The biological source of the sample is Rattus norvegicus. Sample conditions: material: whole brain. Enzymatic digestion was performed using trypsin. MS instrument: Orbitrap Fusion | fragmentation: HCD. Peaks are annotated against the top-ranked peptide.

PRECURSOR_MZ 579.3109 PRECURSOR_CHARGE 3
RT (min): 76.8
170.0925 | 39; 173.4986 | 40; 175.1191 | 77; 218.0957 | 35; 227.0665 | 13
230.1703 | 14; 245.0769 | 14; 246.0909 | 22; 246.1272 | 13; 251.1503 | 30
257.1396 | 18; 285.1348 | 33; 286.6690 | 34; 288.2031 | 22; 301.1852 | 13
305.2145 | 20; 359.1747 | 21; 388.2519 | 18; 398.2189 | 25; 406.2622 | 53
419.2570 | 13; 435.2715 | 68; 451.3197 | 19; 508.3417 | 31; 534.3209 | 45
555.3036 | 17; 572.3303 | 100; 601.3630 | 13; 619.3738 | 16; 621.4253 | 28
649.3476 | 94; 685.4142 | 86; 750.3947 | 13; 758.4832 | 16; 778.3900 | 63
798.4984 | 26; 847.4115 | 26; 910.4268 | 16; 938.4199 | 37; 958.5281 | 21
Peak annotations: y1 175.1191, y2 288.2031, y3 435.2715, y4 572.3303, y4^2 286.6690, y5 685.4142, y6 798.4984, y7 958.5281, b1 406.2622, b2 534.3209, b3 649.3476, b4 778.3900, b5 938.4199, y4-NH3 555.3036, a4 750.3947, a5 910.4268, DE-H2O internal 227.0665, DE internal 245.0769, LH internal 251.1503, HF-CO internal 257.1396, HF internal 285.1348, LHF internal 398.2189, cleaved tag 305.2145
Peptide: [TMTpro]-TQDEC[Carbamidomethyl]ILHFLR
Estimated probability: 99%
Modifications: a TMTpro tag on the N-terminus and carbamidomethylation on C5; Molecular formula: C70[13C]7H123N19[15N]2O22S; Precursor mass error: +3.5 ppm; Cleavages seen: 10 of 10